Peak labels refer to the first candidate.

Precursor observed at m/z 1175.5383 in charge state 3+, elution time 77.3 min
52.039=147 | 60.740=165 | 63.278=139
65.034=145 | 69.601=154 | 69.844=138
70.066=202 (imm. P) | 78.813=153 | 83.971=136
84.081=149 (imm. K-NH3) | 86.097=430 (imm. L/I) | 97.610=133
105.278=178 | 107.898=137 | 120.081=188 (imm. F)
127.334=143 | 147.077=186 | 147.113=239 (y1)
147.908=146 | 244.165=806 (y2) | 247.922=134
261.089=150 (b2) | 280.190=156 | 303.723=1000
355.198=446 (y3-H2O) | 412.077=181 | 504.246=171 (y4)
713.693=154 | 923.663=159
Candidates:
1. EMFNDIM[Oxidation]PIEDFQGNLSLEYVDYQLMEPK (prob. 0.50)
2. EM[Oxidation]FNDIMPIEDFQGNLSLEYVDYQLMEPK (prob. 0.10)
3. none of these (prob. 0.40)
Positional isomers that this scan does not fully resolve.

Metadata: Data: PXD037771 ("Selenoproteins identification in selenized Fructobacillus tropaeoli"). Material from Fructobacillus tropaeoli was analysed. Experimental condition: strain: CRL 2034; material: cell-free extract; medium: MRSf; time: 24 h growth; extract: size-exclusion chromatography selenium peak fraction, trypsin digest. The proteins had been digested by trypsin. Instrument used: Q Exactive HF. Fragmentation used: HCD.